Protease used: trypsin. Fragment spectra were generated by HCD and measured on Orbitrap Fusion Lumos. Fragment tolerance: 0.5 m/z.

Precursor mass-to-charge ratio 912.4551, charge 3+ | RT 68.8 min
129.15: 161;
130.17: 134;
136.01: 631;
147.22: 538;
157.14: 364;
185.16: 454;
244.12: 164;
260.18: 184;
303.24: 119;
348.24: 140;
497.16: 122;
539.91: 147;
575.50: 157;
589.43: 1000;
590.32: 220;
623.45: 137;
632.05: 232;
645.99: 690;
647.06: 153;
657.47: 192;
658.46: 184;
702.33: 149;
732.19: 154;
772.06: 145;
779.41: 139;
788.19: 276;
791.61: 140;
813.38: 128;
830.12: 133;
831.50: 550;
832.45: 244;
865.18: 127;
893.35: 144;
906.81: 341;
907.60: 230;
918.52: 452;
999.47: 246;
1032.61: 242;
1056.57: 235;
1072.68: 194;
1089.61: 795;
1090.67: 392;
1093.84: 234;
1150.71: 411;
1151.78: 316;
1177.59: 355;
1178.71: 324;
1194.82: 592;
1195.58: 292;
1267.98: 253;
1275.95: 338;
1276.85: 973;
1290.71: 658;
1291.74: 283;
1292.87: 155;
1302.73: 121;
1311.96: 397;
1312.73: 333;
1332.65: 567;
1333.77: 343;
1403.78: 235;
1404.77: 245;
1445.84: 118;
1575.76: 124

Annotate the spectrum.
147.22 y_1 +K; 260.18 y_2 +I; 831.50 y_7; 918.52 y_8 +S; 1032.61 y_9 +N; 1089.61 y_10 +G; 1332.65 y_13 +GDA; 1445.84 y_14 +L; 1093.84 y_20(2+); 1194.82 y_22(2+) +SD; 1275.95 y_23(2+) +Y; 1311.96 y_24(2+) +A; 185.16 b_2 +IA; 348.24 b_3 +Y; 1177.59 b_10; 589.43 b_10(2+); 1290.71 b_11 +L; 645.99 b_11(2+); 1403.78 b_12 +L; 702.33 b_12(2+); 1575.76 b_14 +GD; 129.15 y_1-H2O; 1302.73 y_24-H2O(2+); 157.14 a_2; 906.81 precursor-H2O(3+); 136.01 Y immonium; 832.45 y_7+i; 1090.67 y_10+i; 1178.71 b_10+i; 1291.74 b_11+i; 1333.77 y_13+i; 1404.77 b_12+i

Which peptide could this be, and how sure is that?
IAYSDEVRNELLGDAGNSSENQLIK
Reliability: high, 99%
Alternatives: none close

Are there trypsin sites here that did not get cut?
No cut occurred after R8, so the count is 1.